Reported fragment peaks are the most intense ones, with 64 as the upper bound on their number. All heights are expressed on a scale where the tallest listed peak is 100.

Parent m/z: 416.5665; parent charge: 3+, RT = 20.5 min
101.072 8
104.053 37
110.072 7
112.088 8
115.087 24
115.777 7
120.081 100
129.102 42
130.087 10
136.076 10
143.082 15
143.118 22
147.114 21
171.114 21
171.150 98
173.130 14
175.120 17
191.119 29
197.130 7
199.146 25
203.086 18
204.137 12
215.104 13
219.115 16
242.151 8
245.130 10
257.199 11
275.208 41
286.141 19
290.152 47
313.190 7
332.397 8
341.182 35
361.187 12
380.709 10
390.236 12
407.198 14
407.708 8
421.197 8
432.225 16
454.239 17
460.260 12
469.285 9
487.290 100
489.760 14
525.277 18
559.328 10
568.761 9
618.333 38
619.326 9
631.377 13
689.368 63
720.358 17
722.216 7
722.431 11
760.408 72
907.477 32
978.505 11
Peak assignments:
104.053,immonium M
115.087,AA-CO internal
120.081,immonium F
129.102,y(1)-H2O
130.087,y(1)-NH3
143.082,AA internal
143.118,VA-CO internal
147.114,y(1)
171.114,VA internal
171.150,a(2)
191.119,AF-CO internal
199.146,b(2)
203.086,AM internal
219.115,AF internal
242.151,VAA internal
257.199,y(2)-H2O
275.208,y(2)
290.152,AAF internal
341.182,PDK internal
361.187,AAFA internal
380.709,y(7)++
390.236,y(3)
454.239,y(8)++
469.285,y(4)-H2O
487.290,y(4)
489.760,y(9)++
525.277,y(10)++
559.328,b(6)
618.333,y(5)
689.368,y(6)
760.408,y(7)
907.477,y(8)
978.505,y(9)
Proposed peptide: VVAAFAAMPDKK (0.99)
Modified residues: none
Intensity explained: 79%
Bonds covered: 10 of 11
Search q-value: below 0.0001
Protein match: Glycosyl transferase (C3Y92_18720, A0A4P6HUJ3)
Residues: 213-224
Residues whose order the peaks leave open: none

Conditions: Experimental condition: material: cells; genotype: wild type; treatment: electron donor: methanol; dose: 20 mM; medium: sulfate basal medium with cobalt and vitamin B12; time: mid-exponential phase. Protein digestion was performed with trypsin. Instrument: Orbitrap Exploris 480 (fragmentation by HCD).